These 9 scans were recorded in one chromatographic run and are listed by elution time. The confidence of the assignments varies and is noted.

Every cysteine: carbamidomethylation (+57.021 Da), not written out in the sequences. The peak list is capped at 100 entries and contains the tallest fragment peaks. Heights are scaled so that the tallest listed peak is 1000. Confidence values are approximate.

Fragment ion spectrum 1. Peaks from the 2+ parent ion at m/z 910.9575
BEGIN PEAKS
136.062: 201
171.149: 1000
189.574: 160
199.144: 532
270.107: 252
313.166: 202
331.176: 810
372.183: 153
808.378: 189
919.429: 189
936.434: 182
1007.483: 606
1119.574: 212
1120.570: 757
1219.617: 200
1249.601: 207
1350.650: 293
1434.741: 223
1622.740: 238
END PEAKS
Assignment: VVSGQTEISQTATEGWK
Confidence: good, 90%
Monoisotopic mass: 1819.8952 Da; Mass error: +2.9 ppm; Matched intensity: 55%
Matched peaks: 171.149 [a(2)], 199.144 [b(2)], 1007.483 [y(9)], 1120.570 [y(10)], 1249.601 [y(11)], 1350.650 [y(12)], 1622.740 [y(15)]

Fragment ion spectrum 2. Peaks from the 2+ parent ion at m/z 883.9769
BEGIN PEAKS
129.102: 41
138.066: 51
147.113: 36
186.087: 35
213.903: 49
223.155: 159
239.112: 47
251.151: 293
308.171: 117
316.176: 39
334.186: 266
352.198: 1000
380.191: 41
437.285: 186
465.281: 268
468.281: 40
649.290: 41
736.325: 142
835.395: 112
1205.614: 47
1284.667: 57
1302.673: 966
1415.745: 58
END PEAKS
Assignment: LTHLPTGIVVSMQNEK
Confidence: tentative, 55%
Alternatives: ITHLPTGIVVSMQNEK (speculative, 20%); ITHLPTGLVVSMQNEK (speculative, 5%); ITHIPTGLVVSMQNEK (speculative, 5%)
The I/L forms fit the peaks equally well.
Matched peaks, taking the likeliest candidate: 129.102 [y(1)-H2O], 147.113 [y(1)], 223.155 [int(HL-CO)], 239.112 [int(TH)], 251.151 [int(HL)], 334.186 [b(3)-H2O], 352.198 [b(3)], 437.285 [a(4)], 465.281 [b(4)], 468.281 [int(PTGIV)], 649.290 [y(5)], 736.325 [y(6)], 835.395 [y(7)], 1205.614 [y(11)], 1284.667 [y(12)-H2O], 1302.673 [y(12)], 1415.745 [y(13)]

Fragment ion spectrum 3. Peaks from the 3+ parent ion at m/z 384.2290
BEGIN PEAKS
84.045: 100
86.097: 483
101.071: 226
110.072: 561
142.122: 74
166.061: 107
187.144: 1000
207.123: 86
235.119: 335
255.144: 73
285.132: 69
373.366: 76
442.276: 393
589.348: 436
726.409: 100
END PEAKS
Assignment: TLLPHFGLPR
Confidence: good, 90%
Monoisotopic mass: 1149.6659 Da; Mass error: -0.6 ppm; Matched intensity: 86%
Matched peaks: 86.097 [L/I immonium], 110.072 [H immonium], 187.144 [a(2)], 207.123 [int(PH-CO)], 235.119 [int(PH)], 255.144 [y(2)-NH3], 285.132 [int(HF)], 442.276 [y(4)], 589.348 [y(5)], 726.409 [y(6)]

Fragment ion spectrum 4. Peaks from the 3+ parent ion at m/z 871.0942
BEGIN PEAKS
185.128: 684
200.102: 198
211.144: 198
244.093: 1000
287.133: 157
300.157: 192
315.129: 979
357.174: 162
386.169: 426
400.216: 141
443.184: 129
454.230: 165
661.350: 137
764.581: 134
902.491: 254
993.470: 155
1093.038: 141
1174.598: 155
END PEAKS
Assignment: IADGAAGAPLAWGDDRGDLQVVACGR
Confidence: tentative, 60%
Matched peaks: 185.128 [b(2)], 200.102 [int(GAA)], 244.093 [int(ADG)], 300.157 [b(3)], 315.129 [int(ADGA)], 357.174 [b(4)], 661.350 [y(6)], 902.491 [y(8)]

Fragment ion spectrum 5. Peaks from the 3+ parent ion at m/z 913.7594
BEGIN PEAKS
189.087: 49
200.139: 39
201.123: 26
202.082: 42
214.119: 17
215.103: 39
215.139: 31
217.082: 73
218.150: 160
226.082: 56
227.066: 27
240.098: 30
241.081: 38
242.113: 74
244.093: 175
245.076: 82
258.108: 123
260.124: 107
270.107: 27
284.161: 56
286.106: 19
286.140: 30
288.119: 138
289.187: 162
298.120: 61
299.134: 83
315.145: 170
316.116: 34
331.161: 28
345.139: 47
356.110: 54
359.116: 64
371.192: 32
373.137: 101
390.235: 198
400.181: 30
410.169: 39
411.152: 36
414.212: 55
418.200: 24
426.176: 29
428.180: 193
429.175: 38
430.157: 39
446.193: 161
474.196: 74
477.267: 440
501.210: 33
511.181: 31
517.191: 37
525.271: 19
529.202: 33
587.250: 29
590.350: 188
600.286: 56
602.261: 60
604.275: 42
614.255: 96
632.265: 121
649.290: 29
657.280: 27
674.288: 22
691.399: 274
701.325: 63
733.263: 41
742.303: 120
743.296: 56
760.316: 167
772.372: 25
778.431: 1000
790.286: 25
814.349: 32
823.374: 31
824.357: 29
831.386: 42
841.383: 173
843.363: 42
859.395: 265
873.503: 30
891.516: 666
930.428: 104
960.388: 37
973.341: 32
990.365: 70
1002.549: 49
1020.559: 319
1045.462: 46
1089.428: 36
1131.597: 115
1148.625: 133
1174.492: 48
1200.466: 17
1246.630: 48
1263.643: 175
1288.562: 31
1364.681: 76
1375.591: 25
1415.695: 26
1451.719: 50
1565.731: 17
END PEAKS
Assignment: SATGEWQVADENSTDQEISTLSTAAK
Confidence: firm, 99%
Monoisotopic mass: 2738.2519 Da; Mass error: +1.6 ppm; Matched intensity: 80%
Matched peaks: 189.087 [int(ST)], 200.139 [y(2)-H2O], 201.123 [y(2)-NH3], 202.082 [int(NS)], 215.139 [int(TL)], 217.082 [int(TD)], 218.150 [y(2)], 226.082 [int(EN-H2O)], 227.066 [int(DE-H2O)], 240.098 [int(QE-H2O)], 242.113 [b(3)-H2O], 244.093 [int(EN)], 245.076 [int(DE)], 258.108 [int(QE)], 260.124 [b(3)], 270.107 [int(TGE-H2O)], 286.140 [int(VAD)], 288.119 [int(TGE)], 289.187 [y(3)], 299.134 [b(4)-H2O], 315.145 [int(WQ)], 316.116 [int(ADE)], 331.161 [int(STAA)], 345.139 [int(TDQ)], 371.192 [int(QEI)], 373.137 [int(DQE)], 390.235 [y(4)], 414.212 [int(WQV)], 428.180 [b(5)-H2O], 430.157 [int(ADEN)], 446.193 [b(5)], 474.196 [int(TGEW)], 477.267 [y(5)], 501.210 [int(GEWQ)], 590.350 [y(6)], 604.275 [a(6)], 614.255 [b(6)-H2O], 632.265 [b(6)], 691.399 [y(7)], 743.296 [b(7)-NH3], 778.431 [y(8)], 841.383 [b(8)-H2O], 859.395 [b(8)], 873.503 [y(9)-H2O], 891.516 [y(9)], 930.428 [b(9)], 1002.549 [y(10)-H2O], 1020.559 [y(10)], 1045.462 [b(10)], 1131.597 [y(11)-NH3], 1148.625 [y(11)], 1174.492 [b(11)], 1246.630 [y(12)-NH3], 1263.643 [y(12)], 1364.681 [y(13)], 1375.591 [b(13)], 1451.719 [y(14)]

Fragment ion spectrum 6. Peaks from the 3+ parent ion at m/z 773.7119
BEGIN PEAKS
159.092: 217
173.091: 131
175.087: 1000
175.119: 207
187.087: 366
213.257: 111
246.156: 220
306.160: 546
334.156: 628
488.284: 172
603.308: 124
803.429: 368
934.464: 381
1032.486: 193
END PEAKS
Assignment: FWAEIDRNPGAQMTVDLEAR
Confidence: good, 90%
Monoisotopic mass: 2318.1114 Da; Mass error: +1.1 ppm; Matched intensity: 66%
Matched peaks: 159.092 [W immonium], 175.119 [y(1)], 246.156 [y(2)], 306.160 [a(2)], 334.156 [b(2)], 488.284 [y(4)], 603.308 [y(5)], 803.429 [y(7)], 934.464 [y(8)], 1032.486 [b(8)]

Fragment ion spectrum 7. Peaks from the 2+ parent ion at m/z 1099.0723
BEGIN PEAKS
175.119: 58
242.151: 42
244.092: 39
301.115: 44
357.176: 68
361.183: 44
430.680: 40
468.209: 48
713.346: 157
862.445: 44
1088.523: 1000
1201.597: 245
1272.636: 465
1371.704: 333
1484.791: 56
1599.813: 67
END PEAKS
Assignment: ILDQGADIVALPETTEAVGER
Confidence: good, 90%
Monoisotopic mass: 2196.1274 Da; Mass error: +1.2 ppm; Matched intensity: 94%
Matched peaks: 175.119 [y(1)], 244.092 [int(DQ)], 301.115 [int(DQG)], 357.176 [int(LDQ)], 361.183 [y(3)], 713.346 [b(7)], 1088.523 [y(10)], 1201.597 [y(11)], 1272.636 [y(12)], 1371.704 [y(13)], 1484.791 [y(14)], 1599.813 [y(15)]

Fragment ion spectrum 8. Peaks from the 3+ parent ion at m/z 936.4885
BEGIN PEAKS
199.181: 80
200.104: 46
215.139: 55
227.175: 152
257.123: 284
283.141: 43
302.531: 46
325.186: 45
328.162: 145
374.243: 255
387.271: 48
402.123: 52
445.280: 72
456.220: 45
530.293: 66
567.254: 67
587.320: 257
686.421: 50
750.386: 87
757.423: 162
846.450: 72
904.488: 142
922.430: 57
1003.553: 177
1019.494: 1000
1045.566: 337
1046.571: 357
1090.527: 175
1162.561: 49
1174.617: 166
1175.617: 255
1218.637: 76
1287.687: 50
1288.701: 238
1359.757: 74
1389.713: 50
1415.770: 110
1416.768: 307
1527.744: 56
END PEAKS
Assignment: TLGQKEYVDAIEENTIVFGIGPAGTGK
Confidence: good, 90%
Monoisotopic mass: 2806.4389 Da; Mass error: +1.7 ppm; Matched intensity: 16%
Matched peaks: 215.139 [b(2)], 530.293 [y(6)], 587.320 [y(7)], 757.423 [y(9)], 904.488 [y(10)], 1003.553 [y(11)], 1218.637 [b(11)]

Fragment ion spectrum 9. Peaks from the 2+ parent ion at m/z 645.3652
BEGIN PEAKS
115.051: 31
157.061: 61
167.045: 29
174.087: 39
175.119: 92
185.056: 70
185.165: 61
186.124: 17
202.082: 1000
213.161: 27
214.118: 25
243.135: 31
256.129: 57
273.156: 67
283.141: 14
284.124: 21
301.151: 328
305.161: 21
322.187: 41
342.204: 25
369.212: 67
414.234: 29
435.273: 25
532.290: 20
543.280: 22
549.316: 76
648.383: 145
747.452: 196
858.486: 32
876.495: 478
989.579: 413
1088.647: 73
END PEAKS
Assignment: SNVIEVVNLFR
Confidence: firm, 98%
Monoisotopic mass: 1288.7139 Da; Mass error: +1.5 ppm; Matched intensity: 93%
Matched peaks: 174.087 [a(2)], 175.119 [y(1)], 185.056 [b(2)-NH3], 185.165 [int(VI-CO)], 186.124 [int(NV-CO)], 202.082 [b(2)], 213.161 [int(VI)], 214.118 [int(NV)], 243.135 [int(IE)], 273.156 [a(3)], 283.141 [b(3)-H2O], 284.124 [b(3)-NH3], 301.151 [b(3)], 305.161 [y(2)-NH3], 322.187 [y(2)], 342.204 [int(VIE)], 414.234 [b(4)], 435.273 [y(3)], 532.290 [y(4)-NH3], 543.280 [b(5)], 549.316 [y(4)], 648.383 [y(5)], 747.452 [y(6)], 858.486 [y(7)-H2O], 876.495 [y(7)], 989.579 [y(8)], 1088.647 [y(9)]

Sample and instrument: The biological source of the sample is Microbacterium sp. The sample: strain: HG3. Digested with trypsin. The mass spectrometer used for acquisition was Q Exactive HF.